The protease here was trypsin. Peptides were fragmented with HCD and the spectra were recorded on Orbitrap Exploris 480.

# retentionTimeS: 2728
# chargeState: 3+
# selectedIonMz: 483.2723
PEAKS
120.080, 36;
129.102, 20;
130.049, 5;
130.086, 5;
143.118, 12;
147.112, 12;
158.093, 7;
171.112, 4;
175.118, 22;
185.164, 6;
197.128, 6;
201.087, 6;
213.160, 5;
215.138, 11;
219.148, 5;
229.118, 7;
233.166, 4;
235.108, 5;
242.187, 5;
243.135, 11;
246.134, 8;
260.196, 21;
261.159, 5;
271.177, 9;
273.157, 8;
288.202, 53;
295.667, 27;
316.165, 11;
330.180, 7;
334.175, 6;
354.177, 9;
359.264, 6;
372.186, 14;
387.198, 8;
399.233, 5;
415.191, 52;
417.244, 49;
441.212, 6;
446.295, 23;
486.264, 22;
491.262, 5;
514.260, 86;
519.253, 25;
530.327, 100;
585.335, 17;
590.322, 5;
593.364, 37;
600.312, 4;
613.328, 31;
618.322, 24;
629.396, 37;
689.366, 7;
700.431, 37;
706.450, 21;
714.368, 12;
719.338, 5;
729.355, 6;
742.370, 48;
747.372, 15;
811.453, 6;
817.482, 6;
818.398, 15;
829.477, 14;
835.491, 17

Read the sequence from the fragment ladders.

Neutral precursor mass: 1446.795 Da, from m/z 483.2723 at charge 3+.

y series, C-terminal residue first, counted from water plus a proton (19.018):
y1 147.112: +128.094 = K
y2 260.196: +113.084 = L/I
y3 359.264: +99.068 = V
y4 446.295: +87.031 = S
y5 593.364: +147.069 = F
y6 706.450: +113.086 = L/I
y7 835.491: +129.041 = E
Remainder from the last y ion to MH+: 612.31 = a gap, not read here

The b ladder begins at 1.007 (a proton) and is read from the N-terminus:
b? 415.191: +414.184 = a gap, not read here
b? 514.260: +99.069 = V
b? 613.328: +99.068 = V
b? 742.370: +129.042 = E

So far the sequence reads (414.184 Da)VVELFSVLK, with masses in place of the unread parts. Read L as L or I.

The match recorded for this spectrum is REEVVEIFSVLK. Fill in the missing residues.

414.184 = REE (calculated 414.186)
Peptide mass: 1446.808 Da (calculated).

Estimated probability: 90%
Ions assigned:
147.112,y1
260.196,y2
359.264,y3
446.295,y4
593.364,y5
706.450,y6
835.491,y7
415.191,b3
514.260,b4
613.328,b5
742.370,b6
129.102,y1-H2O
130.086,y1-NH3
242.187,y2-H2O
215.138,y4-NH3^2
817.482,y7-H2O
387.198,a3
486.264,a4
585.335,a5
316.165,int. FSV-H2O
334.175,int. FSV
120.080,immonium F
Likely also present: GGKEFVEAVLELR/3 at m/z 482.94, with y1 175.118, y2 288.202, b4 372.186, y3 417.244, b5 519.253, y4 530.327, b6 618.322, y5 629.396, y6 700.431, b8 818.398, y7 829.477